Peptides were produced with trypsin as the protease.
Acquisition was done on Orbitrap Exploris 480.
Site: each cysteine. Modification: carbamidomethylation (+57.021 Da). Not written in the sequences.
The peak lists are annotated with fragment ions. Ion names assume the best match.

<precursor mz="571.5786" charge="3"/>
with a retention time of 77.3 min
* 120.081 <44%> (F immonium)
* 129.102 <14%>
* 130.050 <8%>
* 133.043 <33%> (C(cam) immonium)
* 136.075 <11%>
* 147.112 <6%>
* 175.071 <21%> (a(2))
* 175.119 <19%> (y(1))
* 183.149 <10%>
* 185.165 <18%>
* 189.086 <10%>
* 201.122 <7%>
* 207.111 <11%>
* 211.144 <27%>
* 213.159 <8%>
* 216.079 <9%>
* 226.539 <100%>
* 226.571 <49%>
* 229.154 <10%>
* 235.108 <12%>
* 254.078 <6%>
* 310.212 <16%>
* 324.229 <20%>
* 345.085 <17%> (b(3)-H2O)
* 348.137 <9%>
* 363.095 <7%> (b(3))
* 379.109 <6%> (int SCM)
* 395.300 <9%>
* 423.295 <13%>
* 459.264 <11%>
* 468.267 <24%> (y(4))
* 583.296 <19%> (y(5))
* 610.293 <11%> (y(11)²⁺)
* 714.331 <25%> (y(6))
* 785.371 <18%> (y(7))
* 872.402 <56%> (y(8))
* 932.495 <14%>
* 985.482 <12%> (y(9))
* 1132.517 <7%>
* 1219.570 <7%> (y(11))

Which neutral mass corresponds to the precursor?
Take the m/z, subtract 1.00728, multiply what remains by 3, and you get 1711.714 Da.

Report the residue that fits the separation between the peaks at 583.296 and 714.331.
Measured gap 131.035 versus residue mass 131.040: a match to methionine (M).

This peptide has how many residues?
15 residues in total.

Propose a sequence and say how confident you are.
- DSCMSFLSAMDGVHR 99%